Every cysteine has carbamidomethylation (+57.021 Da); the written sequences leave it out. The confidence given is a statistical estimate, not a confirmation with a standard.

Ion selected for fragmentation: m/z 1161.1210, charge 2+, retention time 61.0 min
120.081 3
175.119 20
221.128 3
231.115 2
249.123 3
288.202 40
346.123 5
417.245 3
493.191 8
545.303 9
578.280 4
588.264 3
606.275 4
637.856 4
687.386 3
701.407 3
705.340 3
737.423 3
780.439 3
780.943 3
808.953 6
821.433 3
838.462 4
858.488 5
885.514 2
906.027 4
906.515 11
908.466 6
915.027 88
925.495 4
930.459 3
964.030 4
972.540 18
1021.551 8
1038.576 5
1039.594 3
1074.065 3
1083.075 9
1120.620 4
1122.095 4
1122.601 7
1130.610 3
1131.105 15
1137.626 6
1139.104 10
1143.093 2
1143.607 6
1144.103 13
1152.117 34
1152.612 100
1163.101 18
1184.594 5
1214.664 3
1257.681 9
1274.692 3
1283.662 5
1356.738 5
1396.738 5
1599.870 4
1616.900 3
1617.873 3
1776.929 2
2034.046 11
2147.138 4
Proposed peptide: FTEDLVGSVVHVLSHRQELR [99%]
PTMs: none | Calculated monoisotopic mass: 2320.2288 Da | Explained intensity: 82% | Cleavages seen: 17 of 19 | Taxon: Homo sapiens | Order taken from the database: F1-T2, S8-V9
Assignments: imm F = 120.081, y1 = 175.119, a2 = 221.128, b2-18 = 231.115, b2 = 249.123, y2 = 288.202, internal-TED = 346.123, y3 = 417.245, b4 = 493.191, y4 = 545.303, a5 = 578.280, b5-18 = 588.264, b5 = 606.275, y10^2 = 637.856, y11^2 = 687.386, y5 = 701.407, b6 = 705.340, y13^2 = 780.439, y13^2 13C = 780.943, y14^2 = 808.953, y6-17 = 821.433, y6 = 838.462, y15^2 = 858.488, y16-18^2 = 906.027, y16-17^2 = 906.515, y7-17 = 908.466, y16^2 = 915.027, y7 = 925.495, b9-18 = 930.459, y17-17^2 = 964.030, y17^2 = 972.540, y8-17 = 1021.551, y8 = 1038.576, b19^2 = 1074.065, y9-17 = 1120.620, precursor-18^2 = 1152.117, precursor-17^2 = 1152.612, b11 = 1184.594, y10-17 = 1257.681, y10 = 1274.692, b12 = 1283.662, y11-17 = 1356.738, b13 = 1396.738, y14-17 = 1599.870, y14 = 1616.900, b16 = 1776.929, b18 = 2034.046, b19 = 2147.138

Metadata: The sample analysed here came from Homo sapiens. Digestion: trypsin. Peptide fragmentation: HCD.